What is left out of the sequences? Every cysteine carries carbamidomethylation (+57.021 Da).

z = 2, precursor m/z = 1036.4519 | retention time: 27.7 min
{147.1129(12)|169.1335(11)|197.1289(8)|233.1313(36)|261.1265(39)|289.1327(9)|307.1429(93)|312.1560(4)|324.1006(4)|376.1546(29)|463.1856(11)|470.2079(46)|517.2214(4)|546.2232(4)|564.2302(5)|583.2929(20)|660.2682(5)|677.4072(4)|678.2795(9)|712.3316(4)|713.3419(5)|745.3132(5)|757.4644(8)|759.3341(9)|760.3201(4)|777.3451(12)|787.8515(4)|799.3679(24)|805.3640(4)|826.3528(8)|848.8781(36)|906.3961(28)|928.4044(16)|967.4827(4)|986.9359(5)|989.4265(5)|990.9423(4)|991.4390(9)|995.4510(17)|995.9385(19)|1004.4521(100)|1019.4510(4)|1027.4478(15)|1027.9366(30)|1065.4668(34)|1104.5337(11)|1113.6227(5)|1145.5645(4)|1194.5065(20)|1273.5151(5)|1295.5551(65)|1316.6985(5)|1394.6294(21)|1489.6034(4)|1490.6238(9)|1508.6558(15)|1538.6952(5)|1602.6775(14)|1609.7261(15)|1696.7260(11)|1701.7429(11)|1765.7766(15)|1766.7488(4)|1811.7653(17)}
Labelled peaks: y1 +K at 147.1129, y2 +C at 307.1429, y3 +Y at 470.2079, y4 +L at 583.2929, y5 +E at 712.3316, y6 +S at 799.3679, y7 +E at 928.4044, y8 +H at 1065.4668, y9 +E at 1194.5065, y10 +T at 1295.5551, y11 +V at 1394.6294, y12 +N at 1508.6558, y13 +T at 1609.7261, y13++ at 805.3640, y14 +S at 1696.7260, y14++ at 848.8781, y15 +D at 1811.7653, y15++ at 906.3961, b2 +M[Oxidation]L at 261.1265, b3 +D at 376.1546, b4 +S at 463.1856, b5 +T at 564.2302, b6 +N at 678.2795, b7 +V at 777.3451, b11 at 1273.5151, b13 +SE at 1489.6034, b13++ at 745.3132, b14 +L at 1602.6775, b15 +Y at 1765.7766, y2-H2O at 289.1327, b2-CH4SO at 197.1289, b3-CH4SO at 312.1560, b5-H2O at 546.2232, b6-H2O at 660.2682, b7-CH4SO at 713.3419, b7-H2O at 759.3341, b7-NH3 at 760.3201, b9-H2O at 989.4265, b14-CH4SO at 1538.6952, a2 at 233.1313, prec-CH4SO++ at 1004.4521, prec-H2O++ at 1027.4478, prec-NH3++ at 1027.9366, int YC at 324.1006
Putative peptide: M[Oxidation]LDSTNVTEHESELYCK - 99%
Modifications: oxidation on M1
Molecular formula: C85H134N22O34S2
Monoisotopic mass: 2070.8874 Da
Mass error: +0.9 ppm
Explained intensity: 85%
Cleavages seen: 15 of 16
Protein: LIM zinc-binding domain-containing protein (PSYICH_LOCUS7590, A0A9P0CQ77)
Measured neutral mass: 2070.889 Da
Residues whose order the peaks leave open: M1-L2

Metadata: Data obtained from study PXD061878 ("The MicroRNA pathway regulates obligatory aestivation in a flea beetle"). The sample under study is from Psylliodes chrysocephalus. Experimental condition: material: whole body, adult females (pool of 4). Cleavage enzyme: trypsin. The peptide ions were fragmented by HCD; the mass spectrometer was Q Exactive.